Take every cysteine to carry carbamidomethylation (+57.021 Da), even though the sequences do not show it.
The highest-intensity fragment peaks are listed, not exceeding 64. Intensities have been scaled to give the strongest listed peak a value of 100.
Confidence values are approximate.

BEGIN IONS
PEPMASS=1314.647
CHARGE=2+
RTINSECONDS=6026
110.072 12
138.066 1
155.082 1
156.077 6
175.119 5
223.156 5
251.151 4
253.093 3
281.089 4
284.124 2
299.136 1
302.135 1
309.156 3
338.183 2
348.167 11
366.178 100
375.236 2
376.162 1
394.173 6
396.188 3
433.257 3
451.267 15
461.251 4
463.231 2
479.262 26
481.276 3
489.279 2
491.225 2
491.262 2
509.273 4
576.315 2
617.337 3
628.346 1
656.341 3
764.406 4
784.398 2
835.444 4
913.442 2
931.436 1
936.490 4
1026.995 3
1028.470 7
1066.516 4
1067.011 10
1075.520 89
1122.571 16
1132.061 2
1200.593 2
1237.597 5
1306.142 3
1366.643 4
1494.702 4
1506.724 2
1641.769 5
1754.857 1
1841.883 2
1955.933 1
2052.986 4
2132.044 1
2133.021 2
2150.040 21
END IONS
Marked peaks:
110.072: Imm-H
175.119: y1
223.156: int. HI-CO
251.151: int. HI
253.093: int. DH
299.136: int. PNS
309.156: int. PPN
338.183: a3
348.167: b3-H2O
366.178: b3
375.236: y3
396.188: int. PPNS
451.267: a4
461.251: b4-H2O
463.231: int. DHIP
479.262: b4
489.279: y4
509.273: int. PPNSL
576.315: b5
617.337: y5
656.341: int. PPNSLF
764.406: y6
835.444: y7
936.490: y8
1026.995: y17 2+
1066.516: y18-H2O 2+
1067.011: y18-NH3 2+
1075.520: y18 2+
1122.571: y9
1132.061: y19 2+
1200.593: y20 2+
1237.597: y10
1306.142: parent-NH3 2+
1366.643: y11
1494.702: y12
1506.724: b13
1641.769: y13
1754.857: y14
1841.883: y15
1955.933: y16
2052.986: y17
2133.021: y18-NH3
2150.040: y18
Likeliest peptide: LDHIPPNSLFQEDWTAFQNSIR (0.99)
Modified residues: none
Share of listed intensity explained: 90%
Bonds covered: 19 of 21
Source protein: Conserved oligomeric Golgi complex subunit 7 (COG7, P83436)
Position in protein: 449-470
Order taken from the database: L1-D2, S20-I21

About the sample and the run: The sample was sourced from Homo sapiens. The sample: material: bladder tissue; method: LC-MS/MS, Q Exactive HF. The sample was digested using trypsin. Frag. method: HCD.